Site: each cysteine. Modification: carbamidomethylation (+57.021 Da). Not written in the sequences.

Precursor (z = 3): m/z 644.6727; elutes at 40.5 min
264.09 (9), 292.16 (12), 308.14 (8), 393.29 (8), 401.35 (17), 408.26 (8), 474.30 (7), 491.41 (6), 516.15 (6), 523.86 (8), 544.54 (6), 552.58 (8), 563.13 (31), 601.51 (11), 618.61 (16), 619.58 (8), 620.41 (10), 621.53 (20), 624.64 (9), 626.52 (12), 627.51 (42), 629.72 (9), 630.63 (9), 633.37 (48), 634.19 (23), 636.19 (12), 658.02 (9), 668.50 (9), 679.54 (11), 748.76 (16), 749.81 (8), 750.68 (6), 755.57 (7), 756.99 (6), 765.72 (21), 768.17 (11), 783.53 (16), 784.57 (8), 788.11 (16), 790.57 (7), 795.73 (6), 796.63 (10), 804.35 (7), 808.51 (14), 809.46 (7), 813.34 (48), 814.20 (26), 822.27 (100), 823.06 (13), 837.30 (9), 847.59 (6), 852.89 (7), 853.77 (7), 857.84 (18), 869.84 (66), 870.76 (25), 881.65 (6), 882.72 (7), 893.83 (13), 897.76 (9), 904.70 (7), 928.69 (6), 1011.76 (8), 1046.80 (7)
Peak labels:
y7: 928.69
y9(2+) +PV: 563.13
y10(2+) +E: 627.51
y12(2+) +LE: 748.76
y13(2+) +E: 813.34
y14(2+) +I: 869.84
b3 +GHI: 308.14
b6 +ELE: 679.54
b7 +E: 808.51
b14(2+): 837.30
b15(2+) +L: 893.83
Likeliest peptide: GHIELEEPVTHIWMLK
Assignment confidence: near certain, 99%
Not ruled out: n/a
Mods: none | Molecular formula: C89H138N22O24S | Monoisotopic mass: 1930.9975 Da | Error: -0.6 ppm | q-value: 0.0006 | Source protein: DNA-directed RNA polymerase subunit beta' (rpoC, Q6MRX5) | Location: 95-110 | Observed mass: 1930.996 Da | Termini: one end was not made by the enzyme | Order not fixed by the main ion series: G1-H2, L5-E6, P8-V9, T10-M14

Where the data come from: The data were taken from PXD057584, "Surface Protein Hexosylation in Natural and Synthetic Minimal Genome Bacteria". Species listed for the study: Mycoplasmoides genitalium G37 and Mycoplasma mycoides subsp. capri str. GM12. The study tests whether the surface protein hexosylation system, which uses hexoses cleaved from exogenous oligosaccharides, is conserved in minimal-genome mycoplasmas, including the synthetic minimal bacterium JCVI-Syn3A. Membrane-enriched proteins were digested and analysed by LC-MS/MS to find hexosylated peptides and sites. The sample: strain: JCVI-Syn3A; material: membrane-enriched cell fraction; genotype: synthetic minimal genome; medium: SP4 medium with 3 mg/mL maltose; time: stationary phase; extract: trypsin/Lys-C digest, C18 cleanup. The sample was digested using trypsin. The measurements were made on LTQ Orbitrap Velos Pro. The fragment scans are low resolution (about ±0.5 m/z).